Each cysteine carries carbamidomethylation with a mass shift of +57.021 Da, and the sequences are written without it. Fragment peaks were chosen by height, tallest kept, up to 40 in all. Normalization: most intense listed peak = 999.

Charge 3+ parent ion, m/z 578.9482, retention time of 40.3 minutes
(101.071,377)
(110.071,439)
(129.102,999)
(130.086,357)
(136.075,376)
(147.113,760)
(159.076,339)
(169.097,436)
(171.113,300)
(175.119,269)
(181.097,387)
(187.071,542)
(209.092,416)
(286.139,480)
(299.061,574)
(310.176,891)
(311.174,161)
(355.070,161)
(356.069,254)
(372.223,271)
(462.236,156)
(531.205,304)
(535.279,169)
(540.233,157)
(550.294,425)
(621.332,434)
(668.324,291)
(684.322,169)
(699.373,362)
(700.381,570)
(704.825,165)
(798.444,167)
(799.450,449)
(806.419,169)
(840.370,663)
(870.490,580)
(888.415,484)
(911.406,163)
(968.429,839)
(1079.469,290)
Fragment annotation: y1-H2O (129.102) | y2 (310.176) | y9 (968.429) | y1 (147.113) | y7 (840.370) | b7-H2O (621.332) | b6-H2O (550.294) | b2-NH3 (209.092) | a1 (101.071) | imm Y (136.075) | y1-NH3 (130.086) | internal GT (159.076) | internal IG (171.113) | y5 (668.324) | y10-NH3 (1079.469) | y4-H2O (535.279) | b9-H2O (806.419) | b15-NH3^2+ (704.825) | y8 (911.406) | y10-NH3^2+ (540.233)
Putative IDs:
* QPIGTAAQGAGDDKDYK, 0.90
PTMs: none
Elemental formula: C73H115N21O28
Theoretical neutral mass: 1733.8220 Da
Error: +0.4 ppm
Matched intensity: 54%
Cleavages seen: 6 of 16

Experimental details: Protease used: trypsin. Instrument for these spectra: Q Exactive.